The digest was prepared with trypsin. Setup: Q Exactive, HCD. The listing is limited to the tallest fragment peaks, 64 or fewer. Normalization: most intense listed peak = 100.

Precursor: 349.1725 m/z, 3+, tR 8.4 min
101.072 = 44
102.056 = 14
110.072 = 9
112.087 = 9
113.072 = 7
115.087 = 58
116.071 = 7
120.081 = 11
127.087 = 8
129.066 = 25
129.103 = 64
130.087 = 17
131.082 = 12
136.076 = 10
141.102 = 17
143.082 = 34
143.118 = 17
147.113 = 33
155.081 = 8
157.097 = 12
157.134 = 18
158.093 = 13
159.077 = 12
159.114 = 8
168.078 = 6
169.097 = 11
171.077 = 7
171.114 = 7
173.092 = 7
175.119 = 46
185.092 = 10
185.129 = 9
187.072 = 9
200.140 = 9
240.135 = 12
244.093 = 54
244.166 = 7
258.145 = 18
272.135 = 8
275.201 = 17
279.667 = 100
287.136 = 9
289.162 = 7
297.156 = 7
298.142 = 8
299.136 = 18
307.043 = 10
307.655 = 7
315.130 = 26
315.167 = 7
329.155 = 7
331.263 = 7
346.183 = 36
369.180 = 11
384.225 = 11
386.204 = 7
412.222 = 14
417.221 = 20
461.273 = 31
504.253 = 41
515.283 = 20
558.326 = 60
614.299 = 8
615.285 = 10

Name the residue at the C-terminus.
R, arginine.

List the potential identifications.
AGDAVQSAGNR
Conf.: 99%

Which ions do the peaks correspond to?
a2: 101.072
immonium R-NH3: 112.087
b2: 129.066
y1-NH3: 158.093
y1: 175.119
b3: 244.093
y2-NH3: 272.135
a4: 287.136
y2: 289.162
internal VQS-H2O: 297.156
y6-H2O²⁺: 307.655
b4: 315.130
internal VQS: 315.167
y3-NH3: 329.155
y3: 346.183
internal AVQS: 386.204
y4: 417.221
y5: 504.253
y6-H2O: 614.299
y6-NH3: 615.285

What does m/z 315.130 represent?
m/z 315.130 is assigned as b4, that is, the first 4 residues (AGDA), charge 1+.

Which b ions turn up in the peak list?
b2, b3 and b4.

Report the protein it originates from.
Antifreeze protein (D9Q98_007846, A0A9D4THN4), residues 202 to 212.